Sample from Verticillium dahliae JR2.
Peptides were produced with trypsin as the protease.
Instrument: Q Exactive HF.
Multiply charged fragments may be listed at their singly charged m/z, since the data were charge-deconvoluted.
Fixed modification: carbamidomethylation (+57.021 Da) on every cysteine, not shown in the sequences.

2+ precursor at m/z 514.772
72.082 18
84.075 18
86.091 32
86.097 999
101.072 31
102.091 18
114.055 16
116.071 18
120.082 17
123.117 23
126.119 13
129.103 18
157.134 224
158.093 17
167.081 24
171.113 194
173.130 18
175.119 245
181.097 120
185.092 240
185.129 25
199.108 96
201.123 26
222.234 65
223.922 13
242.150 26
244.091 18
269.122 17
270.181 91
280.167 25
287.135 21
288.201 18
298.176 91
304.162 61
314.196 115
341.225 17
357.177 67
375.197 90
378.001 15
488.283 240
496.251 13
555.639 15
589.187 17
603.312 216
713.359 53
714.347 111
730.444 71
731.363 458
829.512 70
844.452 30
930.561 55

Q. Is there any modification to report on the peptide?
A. Yes, the peptide carries acetylation on the N-terminus.

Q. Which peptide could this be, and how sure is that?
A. [+42.0106]-AAIQDLAER (very strong, 99%)

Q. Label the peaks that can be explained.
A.
175.119 y1
304.162 y2
375.197 y3
488.283 y4
603.312 y5
731.363 y6
844.452 y7
114.055 b1
185.092 b2
298.176 b3
158.093 y1-NH3
287.135 y2-NH3
713.359 y6-H2O
714.347 y6-NH3
357.177 y6-H2O(2+)
167.081 b2-H2O
280.167 b3-H2O
270.181 a3
157.134 internal-AI-CO
185.129 internal-AI
242.150 internal-IQ
244.091 internal-QD
86.097 imm(L/I)
101.072 imm(Q)